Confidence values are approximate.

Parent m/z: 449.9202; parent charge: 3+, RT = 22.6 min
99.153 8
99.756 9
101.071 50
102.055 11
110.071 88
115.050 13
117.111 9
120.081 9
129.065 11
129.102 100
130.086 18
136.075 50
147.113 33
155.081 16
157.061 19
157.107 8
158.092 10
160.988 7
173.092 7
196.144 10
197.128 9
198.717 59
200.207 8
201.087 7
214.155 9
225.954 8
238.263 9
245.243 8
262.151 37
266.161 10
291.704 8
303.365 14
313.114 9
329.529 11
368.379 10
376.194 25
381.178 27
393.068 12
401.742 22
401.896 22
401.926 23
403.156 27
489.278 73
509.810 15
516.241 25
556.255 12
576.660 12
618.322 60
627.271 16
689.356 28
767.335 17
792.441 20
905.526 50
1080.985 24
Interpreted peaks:
y1: 147.113
y7: 792.441
y8: 905.526
y9²⁺: 509.810
b9²⁺: 489.278
y1-H2O: 129.102
y1-NH3: 130.086
y2-H2O: 266.161
b3-NH3: 313.114
imm Q: 101.071
imm H: 110.071
Proposed peptide: SNQILARPPSHK
ID confidence: 90%
Modifications: none
Elemental formula: C58H98N20O17
Calculated monoisotopic mass: 1346.7419 Da
Precursor mass error: -2.3 ppm
Explained intensity: 38%
Source protein: Polypeptide N-acetylgalactosaminyltransferase (A0A3Q0KBU6)
Observed mass: 1346.739 Da

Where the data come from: The sample was sourced from Schistosoma mansoni. The sample: material: esophageal fragment of adult worm; time: adult, 45 days after mouse infection. Proteins were cut into peptides with trypsin. Acquisition instrument: Q Exactive HF.